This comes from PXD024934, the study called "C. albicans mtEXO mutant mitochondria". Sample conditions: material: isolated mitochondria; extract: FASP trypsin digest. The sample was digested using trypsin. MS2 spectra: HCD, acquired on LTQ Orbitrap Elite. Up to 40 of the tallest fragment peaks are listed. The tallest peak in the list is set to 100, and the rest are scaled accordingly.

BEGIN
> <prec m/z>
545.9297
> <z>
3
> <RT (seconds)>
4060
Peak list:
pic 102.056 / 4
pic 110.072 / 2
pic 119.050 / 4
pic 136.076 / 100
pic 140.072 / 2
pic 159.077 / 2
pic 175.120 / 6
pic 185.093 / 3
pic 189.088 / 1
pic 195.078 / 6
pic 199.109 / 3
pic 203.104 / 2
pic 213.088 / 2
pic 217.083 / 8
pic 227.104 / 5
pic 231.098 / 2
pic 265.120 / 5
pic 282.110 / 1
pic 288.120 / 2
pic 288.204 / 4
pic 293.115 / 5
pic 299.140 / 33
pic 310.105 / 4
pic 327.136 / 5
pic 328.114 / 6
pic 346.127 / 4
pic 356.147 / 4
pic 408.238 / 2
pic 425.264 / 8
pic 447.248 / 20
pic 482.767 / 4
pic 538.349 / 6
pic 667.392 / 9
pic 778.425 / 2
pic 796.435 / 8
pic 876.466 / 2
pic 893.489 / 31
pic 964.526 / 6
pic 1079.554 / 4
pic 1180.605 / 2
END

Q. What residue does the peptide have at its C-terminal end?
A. That is arginine (R).

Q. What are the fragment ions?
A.
m/z 175.120: y1 +R
m/z 288.204: y2 +L
m/z 425.264: y3 +H
m/z 538.349: y4 +I
m/z 667.392: y5 +E
m/z 796.435: y6 +E
m/z 893.489: y7 +P
m/z 447.248: y7 2+
m/z 964.526: y8 +A
m/z 482.767: y8 2+
m/z 1079.554: y9 +D
m/z 1180.605: y10 +T
m/z 327.136: b2 +YY
m/z 408.238: y3-NH3
m/z 778.425: y6-H2O
m/z 876.466: y7-NH3
m/z 299.140: a2
m/z 189.088: int. TD-CO
m/z 199.109: int. PE-CO
m/z 203.104: int. ET-CO
m/z 213.088: int. ET-H2O
m/z 217.083: int. TD
m/z 227.104: int. PE
m/z 231.098: int. ET
m/z 265.120: int. YE-CO
m/z 288.120: int. TDA
m/z 293.115: int. YE
m/z 328.114: int. ETD-H2O
m/z 346.127: int. ETD
m/z 356.147: int. PEE
m/z 102.056: Imm-E
m/z 110.072: Imm-H
m/z 136.076: Imm-Y

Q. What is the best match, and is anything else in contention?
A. YYETDAPEEIHLR, probability 0.99

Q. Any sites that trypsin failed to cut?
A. None were missed.

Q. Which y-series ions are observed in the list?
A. y1, y2, y3, y4, y5, y6, y7, y8, y9 and y10.

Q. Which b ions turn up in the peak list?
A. b2.

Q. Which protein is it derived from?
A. NADH dehydrogenase [ubiquinone] 1 alpha subcomplex subunit (CAALFM_C302190CA, Q5AJG7), residues 45 to 57.